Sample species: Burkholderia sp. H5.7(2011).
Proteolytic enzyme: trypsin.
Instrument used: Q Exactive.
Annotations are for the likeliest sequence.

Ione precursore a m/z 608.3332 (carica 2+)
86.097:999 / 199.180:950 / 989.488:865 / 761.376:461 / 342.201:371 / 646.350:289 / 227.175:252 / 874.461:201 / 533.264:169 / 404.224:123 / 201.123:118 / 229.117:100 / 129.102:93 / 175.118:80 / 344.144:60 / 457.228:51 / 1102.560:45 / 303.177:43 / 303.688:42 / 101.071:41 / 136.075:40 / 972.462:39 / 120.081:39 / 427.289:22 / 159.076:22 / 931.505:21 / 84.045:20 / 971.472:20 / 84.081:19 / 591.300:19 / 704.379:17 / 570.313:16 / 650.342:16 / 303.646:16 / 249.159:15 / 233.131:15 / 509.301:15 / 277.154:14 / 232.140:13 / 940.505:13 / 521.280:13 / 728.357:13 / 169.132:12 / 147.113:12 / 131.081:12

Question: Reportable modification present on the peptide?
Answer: No modifications to list.

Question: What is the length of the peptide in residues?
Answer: The peptide is 11 residues long.

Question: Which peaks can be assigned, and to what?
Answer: 84.05 immonium E-H2O; 86.10 immonium L/I; 175.12 y1; 199.18 a2; 201.12 internal ID-CO; 227.18 b2; 229.12 internal ID; 232.14 y2; 303.18 y3; 342.20 b3; 344.14 internal DID; 404.22 y4; 457.23 internal IDID; 533.26 y5; 570.31 b5; 646.35 y6; 761.38 y7; 874.46 y8; 971.47 y9-H2O; 972.46 y9-NH3; 989.49 y9

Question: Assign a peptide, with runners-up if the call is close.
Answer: LIDIDIETAGR
Probability correct: 99%
Also possible: n/a